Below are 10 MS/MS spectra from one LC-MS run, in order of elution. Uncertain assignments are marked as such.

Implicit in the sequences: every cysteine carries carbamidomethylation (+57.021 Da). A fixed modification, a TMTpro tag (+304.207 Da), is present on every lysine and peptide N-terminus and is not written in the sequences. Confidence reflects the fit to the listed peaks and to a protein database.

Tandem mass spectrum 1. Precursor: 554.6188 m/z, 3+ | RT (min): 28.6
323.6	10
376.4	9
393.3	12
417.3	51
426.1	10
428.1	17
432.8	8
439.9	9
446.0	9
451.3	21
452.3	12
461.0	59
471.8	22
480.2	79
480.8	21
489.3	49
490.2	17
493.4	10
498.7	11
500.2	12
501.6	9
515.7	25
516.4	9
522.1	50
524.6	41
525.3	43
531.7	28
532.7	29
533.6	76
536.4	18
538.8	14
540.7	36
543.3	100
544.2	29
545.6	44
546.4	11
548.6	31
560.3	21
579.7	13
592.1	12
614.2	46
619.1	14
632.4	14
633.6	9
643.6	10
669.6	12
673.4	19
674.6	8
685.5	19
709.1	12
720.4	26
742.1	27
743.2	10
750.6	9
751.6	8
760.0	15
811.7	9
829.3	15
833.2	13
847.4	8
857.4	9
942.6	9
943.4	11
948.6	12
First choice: no confident match
Measured neutral mass: 1660.835 Da

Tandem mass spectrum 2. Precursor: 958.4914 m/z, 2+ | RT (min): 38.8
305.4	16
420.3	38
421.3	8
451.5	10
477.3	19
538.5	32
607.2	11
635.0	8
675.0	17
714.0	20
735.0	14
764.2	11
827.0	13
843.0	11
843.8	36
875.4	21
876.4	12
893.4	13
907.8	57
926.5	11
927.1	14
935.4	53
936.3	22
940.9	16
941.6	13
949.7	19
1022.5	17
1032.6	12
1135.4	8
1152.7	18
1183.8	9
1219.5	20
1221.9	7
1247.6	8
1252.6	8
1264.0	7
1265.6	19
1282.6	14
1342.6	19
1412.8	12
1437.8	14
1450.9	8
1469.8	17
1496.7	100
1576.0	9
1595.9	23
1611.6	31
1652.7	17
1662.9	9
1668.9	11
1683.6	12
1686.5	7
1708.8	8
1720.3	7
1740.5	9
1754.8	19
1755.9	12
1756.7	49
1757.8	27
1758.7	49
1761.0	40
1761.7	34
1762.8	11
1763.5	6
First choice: DGASEEET(fo)NLSK
Confidence in the match: 85%
Elemental formula: C67[13C]14H132N16[15N]4O32; Theoretical neutral mass: 1914.9668 Da; Mass error: +0.8 ppm; Intensity explained: 27%; Bond coverage: 8 of 11; Taxon: Mus musculus; Measured neutral mass: 1914.968 Da
Fragment annotation: y11 = 1496.7, b1 = 420.3, y2 = 538.5, b6-H2O = 875.4, precursor-H2O 2+ = 949.7, b9 = 1265.6, b2 = 477.3, y7 = 1152.7, b7 = 1022.5, b6 = 893.4, b6-H2O isotope = 876.4, y1 = 451.5, b1 isotope = 421.3, b9-H2O = 1247.6

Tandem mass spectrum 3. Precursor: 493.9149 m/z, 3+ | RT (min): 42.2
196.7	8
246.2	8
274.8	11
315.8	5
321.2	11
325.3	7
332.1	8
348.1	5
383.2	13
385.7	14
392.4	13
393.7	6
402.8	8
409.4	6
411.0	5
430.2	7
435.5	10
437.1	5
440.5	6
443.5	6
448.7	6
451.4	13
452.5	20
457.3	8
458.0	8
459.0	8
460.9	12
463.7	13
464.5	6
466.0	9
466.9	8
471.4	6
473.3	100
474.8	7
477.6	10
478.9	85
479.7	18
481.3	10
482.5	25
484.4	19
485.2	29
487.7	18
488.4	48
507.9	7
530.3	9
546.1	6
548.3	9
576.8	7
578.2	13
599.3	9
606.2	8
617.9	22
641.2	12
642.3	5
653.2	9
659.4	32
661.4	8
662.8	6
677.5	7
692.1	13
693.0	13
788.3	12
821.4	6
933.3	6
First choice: SWNET(fo)FHAR
Confidence in the match: 90%
Elemental formula: C60[13C]7H95N17[15N]2O19; Theoretical neutral mass: 1478.7227 Da; Mass error: +0.1 ppm; Intensity explained: 17%; Bond coverage: 8 of 8; Taxon: Mus musculus; Measured neutral mass: 1478.723 Da
Fragment annotation: y5 = 659.4, b7 2+ = 617.9, b2 = 578.2, y3 = 383.2, b3 = 692.1, b1 = 392.4, y6 = 788.3, b8 2+ = 653.2, y4 = 530.3, y2 = 246.2, b4 = 821.4

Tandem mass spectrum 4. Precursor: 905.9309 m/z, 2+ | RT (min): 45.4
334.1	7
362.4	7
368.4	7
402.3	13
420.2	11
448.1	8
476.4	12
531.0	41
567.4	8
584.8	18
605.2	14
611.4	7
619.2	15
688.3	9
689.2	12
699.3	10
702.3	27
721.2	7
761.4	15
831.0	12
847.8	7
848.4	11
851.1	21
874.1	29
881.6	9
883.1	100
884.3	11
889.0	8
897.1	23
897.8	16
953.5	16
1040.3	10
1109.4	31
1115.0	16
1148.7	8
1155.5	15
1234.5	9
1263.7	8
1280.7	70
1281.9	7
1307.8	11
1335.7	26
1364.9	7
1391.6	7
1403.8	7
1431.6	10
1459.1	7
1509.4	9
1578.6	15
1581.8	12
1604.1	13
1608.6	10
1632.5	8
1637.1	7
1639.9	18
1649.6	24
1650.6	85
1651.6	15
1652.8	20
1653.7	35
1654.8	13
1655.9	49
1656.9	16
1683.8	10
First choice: GNPESS(fo)FNDENLR
Confidence in the match: 45%
Alternatives: GNPES(fo)SFNDENLR (45%)
The fragments leave the site open.
Measured neutral mass: 1809.847 Da
Fragment annotation, taking the likeliest candidate: b9 = 1280.7, y4 = 531.0, y9 = 1109.4, b4 = 702.3, y11 = 1335.7, precursor-H2O 2+ = 897.1, a5 = 761.4, y3 = 402.3, b2 = 476.4, y12-H2O = 1431.6, a2 = 448.1, b8-NH3 = 1148.7, b9-NH3 = 1263.7, a1 = 334.1, b10-H2O = 1391.6, b1 = 362.4

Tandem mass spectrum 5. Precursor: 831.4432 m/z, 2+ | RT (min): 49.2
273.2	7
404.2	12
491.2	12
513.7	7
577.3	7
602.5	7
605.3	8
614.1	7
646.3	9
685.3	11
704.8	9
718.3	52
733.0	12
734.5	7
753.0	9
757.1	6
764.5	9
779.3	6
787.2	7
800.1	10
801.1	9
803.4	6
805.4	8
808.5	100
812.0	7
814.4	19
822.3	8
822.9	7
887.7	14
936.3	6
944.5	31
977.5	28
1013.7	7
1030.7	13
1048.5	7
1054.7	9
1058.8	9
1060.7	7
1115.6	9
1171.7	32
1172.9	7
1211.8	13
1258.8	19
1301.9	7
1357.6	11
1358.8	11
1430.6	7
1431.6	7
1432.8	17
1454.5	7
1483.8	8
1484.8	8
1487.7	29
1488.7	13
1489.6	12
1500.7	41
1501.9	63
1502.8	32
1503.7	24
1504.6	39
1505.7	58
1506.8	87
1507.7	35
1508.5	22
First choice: GEGGILINS(fo)QGER
Confidence in the match: 85%
Elemental formula: C63[13C]7H117N19[15N]2O25; Theoretical neutral mass: 1660.8705 Da; Mass error: +0.8 ppm; Intensity explained: 21%; Bond coverage: 5 of 12; Taxon: Mus musculus; Measured neutral mass: 1660.872 Da
Fragment annotation: y6 = 718.3, y11 = 1171.7, y8 or b7 = 944.5, b12 = 1487.7, y7-NH3 or b6-NH3 = 814.4, b12 isotope = 1488.7, b2 = 491.2, b11 = 1358.8, precursor-H2O 2+ = 822.3, b4 = 605.3, a4 = 577.3, y11 isotope = 1172.9, a6 = 803.4

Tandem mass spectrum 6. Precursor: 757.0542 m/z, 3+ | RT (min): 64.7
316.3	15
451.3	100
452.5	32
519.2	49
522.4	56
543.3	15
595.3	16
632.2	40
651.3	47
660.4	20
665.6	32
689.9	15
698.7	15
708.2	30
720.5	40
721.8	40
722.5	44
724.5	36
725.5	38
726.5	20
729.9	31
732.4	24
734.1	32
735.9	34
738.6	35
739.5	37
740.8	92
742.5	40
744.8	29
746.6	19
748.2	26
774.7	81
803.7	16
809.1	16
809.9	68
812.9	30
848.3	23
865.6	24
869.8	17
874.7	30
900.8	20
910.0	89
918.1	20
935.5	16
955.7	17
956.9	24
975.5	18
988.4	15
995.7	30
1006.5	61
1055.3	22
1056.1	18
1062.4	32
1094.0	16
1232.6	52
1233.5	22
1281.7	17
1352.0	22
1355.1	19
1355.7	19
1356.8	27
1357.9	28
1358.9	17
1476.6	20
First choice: ET(-h2o)DGSETPEPFAAEAK
Confidence in the match: 30%
Alternatives: ETD(-h2o)GSETPEPFAAEAK (25%); E(-h2o)TDGSETPEPFAAEAK (15%); ETDGS(-h2o)ETPEPFAAEAK (10%)
The fragments leave the site open.
Measured neutral mass: 2268.141 Da
Fragment annotation, taking the likeliest candidate: y1 = 451.3, b15 2+ = 910.0, b12 2+ = 774.7, b13 2+ = 809.9, b7 = 1006.5, y2 = 522.4, b9 = 1232.6, y3 = 651.3, y4 = 722.5, b3 or y9 2+ = 632.2, b11 2+ or y11-H2O 2+ = 738.6, b10 2+ = 665.6, y1 isotope = 452.5, b11-H2O 2+ = 729.9, b14 2+ = 874.7, b14-H2O 2+ = 865.6, b9 isotope = 1233.5, b11 = 1476.6, b7-H2O = 988.4, b8-H2O 2+ = 543.3

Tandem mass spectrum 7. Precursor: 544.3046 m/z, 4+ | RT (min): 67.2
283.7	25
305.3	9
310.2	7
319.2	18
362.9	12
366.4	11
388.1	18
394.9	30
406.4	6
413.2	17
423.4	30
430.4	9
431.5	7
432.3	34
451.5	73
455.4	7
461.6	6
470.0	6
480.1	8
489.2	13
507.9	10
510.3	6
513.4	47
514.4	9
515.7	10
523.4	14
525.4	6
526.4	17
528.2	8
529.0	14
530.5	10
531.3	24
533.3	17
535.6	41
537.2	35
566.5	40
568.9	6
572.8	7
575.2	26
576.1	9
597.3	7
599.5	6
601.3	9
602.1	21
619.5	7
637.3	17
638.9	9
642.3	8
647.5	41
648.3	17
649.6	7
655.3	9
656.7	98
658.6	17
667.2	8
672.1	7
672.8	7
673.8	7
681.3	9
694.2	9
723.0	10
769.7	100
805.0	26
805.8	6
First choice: none found
Measured neutral mass: 2173.189 Da

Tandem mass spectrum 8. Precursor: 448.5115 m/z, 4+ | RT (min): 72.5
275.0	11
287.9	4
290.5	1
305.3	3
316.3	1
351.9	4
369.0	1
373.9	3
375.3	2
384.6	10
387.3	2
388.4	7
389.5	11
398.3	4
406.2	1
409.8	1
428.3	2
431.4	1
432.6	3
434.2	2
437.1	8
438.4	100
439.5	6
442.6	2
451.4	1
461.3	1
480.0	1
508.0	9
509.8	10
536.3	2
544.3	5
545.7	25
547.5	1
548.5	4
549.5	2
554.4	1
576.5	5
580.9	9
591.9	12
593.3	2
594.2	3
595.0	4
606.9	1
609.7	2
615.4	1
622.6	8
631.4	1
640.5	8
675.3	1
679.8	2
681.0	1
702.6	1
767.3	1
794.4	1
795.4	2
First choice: FGMHLQAAT(-h2o)PK
Confidence in the match: 90%
Elemental formula: C70[13C]14H133N17[15N]4O19S; Theoretical neutral mass: 1790.0158 Da; Mass error: +0.6 ppm; Intensity explained: 37%; Bond coverage: 6 of 10; Taxon: Mus musculus; Measured neutral mass: 1790.017 Da
Fragment annotation: b7 2+ = 545.7, y2 2+ = 275.0, b4 2+ = 389.5, b6 2+ = 509.8, y8 3+ = 384.6, b8 2+ = 580.9, y7 2+ = 508.0, b9 2+ = 622.6, b3 = 640.5, y8 2+ = 576.5, y4 2+ = 351.9, y2 = 548.5, y5 2+ = 387.3, y2 isotope = 549.5

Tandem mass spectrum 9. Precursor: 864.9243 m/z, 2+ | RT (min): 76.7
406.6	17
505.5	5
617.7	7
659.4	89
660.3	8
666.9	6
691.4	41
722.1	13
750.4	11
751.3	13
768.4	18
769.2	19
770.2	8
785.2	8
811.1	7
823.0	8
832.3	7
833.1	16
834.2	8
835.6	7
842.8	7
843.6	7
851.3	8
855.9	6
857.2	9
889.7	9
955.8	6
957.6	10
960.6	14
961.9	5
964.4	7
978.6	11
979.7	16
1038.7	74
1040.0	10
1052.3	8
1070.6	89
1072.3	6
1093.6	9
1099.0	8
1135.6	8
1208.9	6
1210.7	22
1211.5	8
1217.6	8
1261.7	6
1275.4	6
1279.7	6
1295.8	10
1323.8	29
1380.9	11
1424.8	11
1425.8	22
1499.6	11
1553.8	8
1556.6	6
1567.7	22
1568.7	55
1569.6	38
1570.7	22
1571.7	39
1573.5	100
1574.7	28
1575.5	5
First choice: TIGDYTDFYSSR
Confidence in the match: 99%
Elemental formula: C71[13C]7H114N16[15N]2O26; Theoretical neutral mass: 1727.8327 Da; Mass error: +0.8 ppm; Intensity explained: 36%; Bond coverage: 7 of 11; Taxon: Mus musculus; Measured neutral mass: 1727.834 Da
Fragment annotation: y5 = 659.4, b7 = 1070.6, y8 = 1038.7, b4 = 691.4, y11 = 1323.8, y10 = 1210.7, b1 = 406.6, b9 = 1380.9, y5 isotope = 660.3, y10 isotope = 1211.5, y9-H2O = 1135.6, b8 = 1217.6, b6 = 955.8

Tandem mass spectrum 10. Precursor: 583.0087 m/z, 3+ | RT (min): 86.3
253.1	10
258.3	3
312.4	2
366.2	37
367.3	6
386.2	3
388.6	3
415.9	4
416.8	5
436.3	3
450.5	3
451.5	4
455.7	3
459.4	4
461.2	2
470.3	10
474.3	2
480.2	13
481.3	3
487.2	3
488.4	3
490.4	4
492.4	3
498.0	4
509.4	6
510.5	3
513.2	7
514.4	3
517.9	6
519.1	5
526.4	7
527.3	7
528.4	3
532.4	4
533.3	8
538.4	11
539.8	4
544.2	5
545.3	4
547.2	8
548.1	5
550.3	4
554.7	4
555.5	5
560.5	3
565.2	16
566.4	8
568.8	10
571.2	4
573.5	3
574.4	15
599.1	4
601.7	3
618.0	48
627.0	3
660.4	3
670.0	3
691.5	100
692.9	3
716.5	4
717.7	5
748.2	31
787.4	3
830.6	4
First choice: SVLLLEQFFLPH
Confidence in the match: 85%
Elemental formula: C79[13C]7H132N16[15N]2O20; Theoretical neutral mass: 1746.0041 Da; Mass error: +0.1 ppm; Intensity explained: 51%; Bond coverage: 6 of 11; Taxon: Mus musculus; Measured neutral mass: 1746.004 Da
Fragment annotation: b9 2+ = 691.5, b8 2+ = 618.0, y3 = 366.2, b10 2+ = 748.2, b6 2+ = 480.2, y2 = 253.1, y4 = 513.2, y3 isotope = 367.3, b5 = 830.6, y5 = 660.4, y4 isotope = 514.4

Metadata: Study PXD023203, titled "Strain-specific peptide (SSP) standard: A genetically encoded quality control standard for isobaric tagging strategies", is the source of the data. Sample: Mus musculus. A TMTpro 16-plex reference sample built from liver proteomes of eight genetically divergent mouse strains serves as a standard to measure reporter-ion interference, using peptides carrying strain-specific missense variants. The same mixed standard was injected in triplicate with three acquisition methods (high-resolution MS2, SPS-MS3, real-time-search MS3), each with and without FAIMS ion mobility. Mouse liver proteins digested with trypsin, peptides labelled with TMTpro 16-plex, pooled 1:1 across channels, C18 SPE; Orbitrap Eclipse LC-MS with hrMS2, SPS-MS3 or RTS-MS3 acquisition, with or without FAIMS. Experimental condition: material: liver; mixed channels: liver from 8 mouse strains (129S1/SvImJ, A/J, C57BL/6J, CAST/EiJ, NOD/ShiLtJ, NZO/HlLtJ, PWK/PhJ, WSB/EiJ). Enzyme used for proteolysis: trypsin. Recorded with CID fragmentation (instrument: Orbitrap Eclipse). Expect fragment mass errors of up to 0.5 m/z.